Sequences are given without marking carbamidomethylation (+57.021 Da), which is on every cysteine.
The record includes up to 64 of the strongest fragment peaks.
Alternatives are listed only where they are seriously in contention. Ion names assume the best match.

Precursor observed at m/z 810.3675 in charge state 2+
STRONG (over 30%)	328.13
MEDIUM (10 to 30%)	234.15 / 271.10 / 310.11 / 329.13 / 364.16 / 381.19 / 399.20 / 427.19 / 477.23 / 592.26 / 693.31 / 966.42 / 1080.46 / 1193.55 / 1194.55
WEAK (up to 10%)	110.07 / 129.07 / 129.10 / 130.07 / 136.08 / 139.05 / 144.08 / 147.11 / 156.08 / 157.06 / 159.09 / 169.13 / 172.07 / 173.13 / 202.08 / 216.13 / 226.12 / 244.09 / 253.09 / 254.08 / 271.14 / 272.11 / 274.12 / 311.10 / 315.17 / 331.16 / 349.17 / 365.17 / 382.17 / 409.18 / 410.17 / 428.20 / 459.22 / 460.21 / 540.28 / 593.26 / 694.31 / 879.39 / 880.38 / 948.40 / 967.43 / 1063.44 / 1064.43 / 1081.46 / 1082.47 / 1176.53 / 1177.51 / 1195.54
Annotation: 147.11 -> y1 | 234.15 -> y2 | 365.17 -> y3 | 693.31 -> y7 | 1080.46 -> y10 | 1193.55 -> y11 | 328.13 -> b2 | 427.19 -> b3 | 540.28 -> b4 | 129.10 -> y1-H2O | 216.13 -> y2-H2O | 1063.44 -> y10-NH3 | 1176.53 -> y11-NH3 | 310.11 -> b2-H2O | 409.18 -> b3-H2O | 966.42 -> b8-H2O | 399.20 -> a3 | 428.20 -> b3 isotope | 694.31 -> y7 isotope | 1064.43 -> y10-NH3 isotope | 1081.46 -> y10 isotope | 1177.51 -> y11-NH3 isotope | 1194.55 -> y11 isotope
Putative peptide: S(ph)CVLCRAGSLAMSK
Confidence in the match: 0.99
Also possible: -
Modifications: phosphorylation on S1; Monoisotopic mass: 1618.7031 Da; Mass error: +10.7 ppm; Share of listed intensity explained: 56%; Stretches of unproven order: S1-C2, C5-A7, G8-A11

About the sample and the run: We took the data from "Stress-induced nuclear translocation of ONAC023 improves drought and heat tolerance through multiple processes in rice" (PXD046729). Sample source (organism): Oryza sativa. Recorded for this sample: strain: Zhonghua 11 (japonica); material: seedlings; extract: anti-FLAG immunoprecipitation, in-gel trypsin digest. Which instrument? LTQ Orbitrap Velos. Fragment masses are of low resolution, good to about 0.5 m/z.